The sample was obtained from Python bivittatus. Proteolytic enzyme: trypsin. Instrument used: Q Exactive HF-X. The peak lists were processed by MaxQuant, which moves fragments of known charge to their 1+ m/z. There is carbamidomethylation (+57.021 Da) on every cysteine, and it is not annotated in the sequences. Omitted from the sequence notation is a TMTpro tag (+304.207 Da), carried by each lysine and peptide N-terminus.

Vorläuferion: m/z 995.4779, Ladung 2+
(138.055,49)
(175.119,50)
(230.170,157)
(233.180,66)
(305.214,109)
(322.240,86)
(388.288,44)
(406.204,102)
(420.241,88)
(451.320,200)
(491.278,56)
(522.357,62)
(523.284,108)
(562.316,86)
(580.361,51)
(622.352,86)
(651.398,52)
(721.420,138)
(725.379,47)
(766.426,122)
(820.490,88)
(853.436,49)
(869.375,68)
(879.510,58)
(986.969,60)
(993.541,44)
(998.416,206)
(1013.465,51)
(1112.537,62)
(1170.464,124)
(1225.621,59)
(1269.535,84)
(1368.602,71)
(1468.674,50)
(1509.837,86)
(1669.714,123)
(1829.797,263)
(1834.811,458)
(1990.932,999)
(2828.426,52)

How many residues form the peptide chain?
The peptide has 15 residues.

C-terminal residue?
Arginine, i.e. R.

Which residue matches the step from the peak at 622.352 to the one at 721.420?
The gap is 99.068, which matches valine (V), residue mass 99.068.

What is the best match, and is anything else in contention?
W[Dioxidation]VVVGDENYGEGSSR
Confidence: high

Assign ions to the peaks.
175.119: y1
406.204: y4
869.375: y8
998.416: y9
1170.464: y11
1269.535: y12
1368.602: y13
523.284: b1
622.352: b2
721.420: b3
820.490: b4
986.969: precursor-NH3²⁺
305.214: whole tag

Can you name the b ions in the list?
b1, b2, b3 and b4.